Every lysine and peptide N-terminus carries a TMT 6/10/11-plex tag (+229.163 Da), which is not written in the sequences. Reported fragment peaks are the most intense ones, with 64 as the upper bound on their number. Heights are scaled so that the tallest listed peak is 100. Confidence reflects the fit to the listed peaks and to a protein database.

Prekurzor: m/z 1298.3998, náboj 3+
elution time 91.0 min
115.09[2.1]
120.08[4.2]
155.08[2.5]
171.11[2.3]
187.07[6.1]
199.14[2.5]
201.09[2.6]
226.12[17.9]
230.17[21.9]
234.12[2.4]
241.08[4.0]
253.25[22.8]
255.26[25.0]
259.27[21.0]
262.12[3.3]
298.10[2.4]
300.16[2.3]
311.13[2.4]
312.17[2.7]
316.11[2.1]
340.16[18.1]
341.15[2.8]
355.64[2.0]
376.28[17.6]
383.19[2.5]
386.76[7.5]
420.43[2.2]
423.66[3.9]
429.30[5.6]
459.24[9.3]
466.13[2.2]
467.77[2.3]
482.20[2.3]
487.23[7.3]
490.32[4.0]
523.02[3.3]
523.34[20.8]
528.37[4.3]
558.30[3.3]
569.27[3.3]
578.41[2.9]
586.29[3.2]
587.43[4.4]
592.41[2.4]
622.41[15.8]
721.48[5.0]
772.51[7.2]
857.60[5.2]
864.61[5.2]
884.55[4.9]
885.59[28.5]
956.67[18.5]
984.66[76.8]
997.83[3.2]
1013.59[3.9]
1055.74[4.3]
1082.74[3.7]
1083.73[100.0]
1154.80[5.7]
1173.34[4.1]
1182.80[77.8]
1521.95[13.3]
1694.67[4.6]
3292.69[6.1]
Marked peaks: {"y1": 376.28, "y2": 523.34, "y3": 622.41, "y4": 721.48, "y5": 884.55, "y6": 1013.59, "b1": 587.43, "b3": 772.51, "b3²⁺": 386.76, "b4": 885.59, "b5": 984.66, "b6": 1083.73, "b7": 1182.80, "b10": 1521.95, "a4": 857.60, "a5": 956.67, "a6": 1055.74, "a7": 1154.80, "internal-VA": 171.11, "internal-GE": 187.07, "internal-VV": 199.14, "internal-AE": 201.09, "internal-PQ": 226.12, "internal-NF-CO": 234.12, "internal-NF": 262.12, "internal-GEE-H2O": 298.10, "internal-VAE": 300.16, "internal-GEE": 316.11, "internal-PQN": 340.16, "internal-PQNF": 487.23, "internal-PQNFV": 586.29, "immonium F": 120.08, "intact tag": 230.17}
Proposed peptides:
#1 KGQLVVVPQNFVVAEQAGEEEGLEYVVFK | 90%
Modified residues: only the fixed ones | Formula: C171[13C]12H289N38[15N]3O51 | Mass error: +4.6 ppm | Cleavages seen: 13 of 28 | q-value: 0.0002

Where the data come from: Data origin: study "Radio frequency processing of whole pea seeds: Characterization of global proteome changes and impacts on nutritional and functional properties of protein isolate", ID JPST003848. This sample is of Lathyrus oleraceus subsp. oleraceus origin. Sample details: material: seed protein isolate. Enzyme used for proteolysis: trypsin. Acquisition instrument: Q Exactive.